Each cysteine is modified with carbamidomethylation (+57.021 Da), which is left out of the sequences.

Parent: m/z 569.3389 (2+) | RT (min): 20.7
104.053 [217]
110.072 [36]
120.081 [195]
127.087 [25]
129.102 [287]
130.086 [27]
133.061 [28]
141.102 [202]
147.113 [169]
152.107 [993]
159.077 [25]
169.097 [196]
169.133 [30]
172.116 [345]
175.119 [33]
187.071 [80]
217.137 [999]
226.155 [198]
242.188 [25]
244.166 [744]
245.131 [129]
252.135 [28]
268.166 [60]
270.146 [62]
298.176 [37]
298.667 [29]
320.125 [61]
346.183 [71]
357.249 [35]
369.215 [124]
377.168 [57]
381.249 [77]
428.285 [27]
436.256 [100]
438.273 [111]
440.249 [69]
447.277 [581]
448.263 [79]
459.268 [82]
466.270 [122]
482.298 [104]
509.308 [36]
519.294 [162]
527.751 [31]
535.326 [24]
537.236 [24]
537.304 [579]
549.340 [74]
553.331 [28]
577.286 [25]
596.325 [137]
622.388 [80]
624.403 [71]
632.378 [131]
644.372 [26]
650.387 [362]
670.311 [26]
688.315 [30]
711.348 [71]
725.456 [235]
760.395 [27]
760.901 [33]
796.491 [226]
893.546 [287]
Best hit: MLPATK(+68.03)AIPK - 0.99
Modifications: crotonylation on K6
Chemical formula: C53H92N12O13S
Theoretical neutral mass: 1136.6628 Da
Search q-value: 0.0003
Peaks accounted for: 147.113 -> y1, 244.166 -> y2, 357.249 -> y3, 428.285 -> y4, 624.403 -> y5, 725.456 -> y6, 796.491 -> y7, 893.546 -> y8, 447.277 -> y8^2+, 245.131 -> b2, 129.102 -> y1-18, 130.086 -> y1-17, 226.155 -> y2-18, 438.273 -> y8-18^2+, 217.137 -> a2, 141.102 -> int PA-28, 169.097 -> int PA, 252.135 -> int PAT-18, 268.166 -> int K(+68.03)A, 270.146 -> int PAT, 298.176 -> int TK(+68.03), 369.215 -> int ATK(+68.03), 381.249 -> int K(+68.03)AI, 440.249 -> int ATK(+68.03)A, 482.298 -> int TK(+68.03)AI, 537.304 -> int PATK(+68.03)A, 650.387 -> int PATK(+68.03)AI, 104.053 -> imm M

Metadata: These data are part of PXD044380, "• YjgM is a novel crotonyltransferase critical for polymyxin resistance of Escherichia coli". The sample comes from Escherichia coli. The sample: material: whole-cell protein; genotype: wild type; extract: crotonyl-lysine peptide enrichment. Digestion enzyme: trypsin. Instrument used: Q Exactive. Fragmentation used: HCD.